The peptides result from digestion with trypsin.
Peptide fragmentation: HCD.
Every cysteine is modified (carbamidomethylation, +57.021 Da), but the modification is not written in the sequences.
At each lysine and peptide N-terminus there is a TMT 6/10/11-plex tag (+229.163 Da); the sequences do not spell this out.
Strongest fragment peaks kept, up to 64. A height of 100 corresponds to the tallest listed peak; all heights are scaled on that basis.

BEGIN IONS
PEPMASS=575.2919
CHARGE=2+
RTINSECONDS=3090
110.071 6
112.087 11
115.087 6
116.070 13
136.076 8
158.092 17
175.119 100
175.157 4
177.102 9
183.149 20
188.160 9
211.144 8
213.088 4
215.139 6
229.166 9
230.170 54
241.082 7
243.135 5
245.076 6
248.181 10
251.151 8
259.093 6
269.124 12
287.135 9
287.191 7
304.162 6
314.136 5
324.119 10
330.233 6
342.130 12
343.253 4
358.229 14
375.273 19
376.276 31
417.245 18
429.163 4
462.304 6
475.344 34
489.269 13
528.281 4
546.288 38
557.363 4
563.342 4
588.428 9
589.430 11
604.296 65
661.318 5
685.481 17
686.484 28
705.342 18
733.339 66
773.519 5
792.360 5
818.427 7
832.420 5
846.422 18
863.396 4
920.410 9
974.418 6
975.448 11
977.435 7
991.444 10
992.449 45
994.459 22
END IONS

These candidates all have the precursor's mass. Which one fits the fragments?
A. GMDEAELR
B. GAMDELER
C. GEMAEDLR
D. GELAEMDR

It's B: GAMDELER.

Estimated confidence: confident
Marked peaks: 175.119 (y1); 304.162 (y2); 417.245 (y3); 546.288 (y4); 661.318 (y5); 792.360 (y6); 863.396 (y7); 287.191 (b1); 358.229 (b2); 489.269 (b3); 604.296 (b4); 733.339 (b5); 846.422 (b6); 158.092 (y1-NH3); 287.135 (y2-NH3); 528.281 (y4-H2O); 330.233 (a2); 705.342 (a5); 818.427 (a6); 215.139 (EL-CO internal); 243.135 (EL internal); 245.076 (DE internal); 112.087 (imm(R-NH3)); 230.170 (whole tag)